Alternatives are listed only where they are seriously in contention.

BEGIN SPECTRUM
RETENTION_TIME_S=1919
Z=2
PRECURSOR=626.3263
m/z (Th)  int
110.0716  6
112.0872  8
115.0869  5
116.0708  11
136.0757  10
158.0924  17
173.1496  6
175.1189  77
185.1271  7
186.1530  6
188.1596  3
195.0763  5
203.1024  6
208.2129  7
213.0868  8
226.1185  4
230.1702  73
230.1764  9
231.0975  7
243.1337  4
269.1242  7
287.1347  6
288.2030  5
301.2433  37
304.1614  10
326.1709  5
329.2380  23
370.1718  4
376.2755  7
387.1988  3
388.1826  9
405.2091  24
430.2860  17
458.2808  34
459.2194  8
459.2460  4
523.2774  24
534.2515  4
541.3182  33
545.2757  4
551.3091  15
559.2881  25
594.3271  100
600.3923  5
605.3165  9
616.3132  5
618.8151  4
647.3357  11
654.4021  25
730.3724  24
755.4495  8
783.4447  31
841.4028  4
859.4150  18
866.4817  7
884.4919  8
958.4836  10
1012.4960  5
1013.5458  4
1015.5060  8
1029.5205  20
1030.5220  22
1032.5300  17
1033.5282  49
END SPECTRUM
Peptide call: [TMT6plex]-VEM[Oxidation]LETER [near certain, 99%]
Modifications: a TMT 6/10/11-plex tag on the N-terminus and oxidation on M3; Molecular formula: C49[13C]4H91N12[15N]O19S; Theoretical neutral mass: 1250.6379 Da; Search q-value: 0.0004
Ions assigned: y1 175.1189, y2 304.1614, y3 405.2091, y4 534.2515, y5 647.3357, b1 329.2380, b2 458.2808, b3 605.3165, y1-NH3 158.0924, y2-NH3 287.1347, y3-H2O 387.1988, y3-NH3 388.1826, y6-CH4SO 730.3724, y7-CH4SO 859.4150, b3-CH4SO 541.3182, b4-CH4SO 654.4021, b5-CH4SO 783.4447, b6-CH4SO 884.4919, a1 301.2433, a2 430.2860, precursor-CH4SO++ 594.3271, imm. R-NH3 112.0872, cleaved tag 230.1702

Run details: Species of origin: Homo sapiens. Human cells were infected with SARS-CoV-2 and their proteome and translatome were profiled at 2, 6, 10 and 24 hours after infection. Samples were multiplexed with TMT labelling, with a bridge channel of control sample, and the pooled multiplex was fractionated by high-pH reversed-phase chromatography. Sample conditions: run type: fraction series; material: cells; fraction: 2. Protein digestion was performed with trypsin. MS2 spectra: HCD, acquired on Q Exactive HF.